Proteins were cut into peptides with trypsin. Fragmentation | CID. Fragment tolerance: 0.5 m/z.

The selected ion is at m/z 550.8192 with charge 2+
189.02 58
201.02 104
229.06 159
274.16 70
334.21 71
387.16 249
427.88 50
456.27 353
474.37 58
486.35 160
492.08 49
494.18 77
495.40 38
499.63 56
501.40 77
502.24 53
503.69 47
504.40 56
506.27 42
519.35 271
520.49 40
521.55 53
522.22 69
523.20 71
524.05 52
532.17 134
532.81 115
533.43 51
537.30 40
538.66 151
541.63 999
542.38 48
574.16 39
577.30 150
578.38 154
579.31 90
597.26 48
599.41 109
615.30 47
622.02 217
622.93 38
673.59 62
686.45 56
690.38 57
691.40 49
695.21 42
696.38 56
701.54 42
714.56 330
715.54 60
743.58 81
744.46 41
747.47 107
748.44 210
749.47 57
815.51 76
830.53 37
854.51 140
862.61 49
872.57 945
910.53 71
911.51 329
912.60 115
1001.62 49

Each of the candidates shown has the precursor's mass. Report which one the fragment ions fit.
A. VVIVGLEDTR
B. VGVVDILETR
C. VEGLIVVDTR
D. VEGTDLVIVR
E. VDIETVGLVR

Select D (VEGTDLVIVR). The b and y ions that match come to 4 for A, 3 for B, 5 for C, 12 for D and 5 for E.

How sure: near certain
Peak labels:
541.63 → precursor-18(2+)
872.57 → y8
714.56 → y6
387.16 → b4 or y3
486.35 → y4
229.06 → b2
854.51 → y8-18
599.41 → y5
201.02 → a2
815.51 → y7
274.16 → y2
715.54 → y6 13C
1001.62 → y9
597.26 → b6-18
615.30 → b6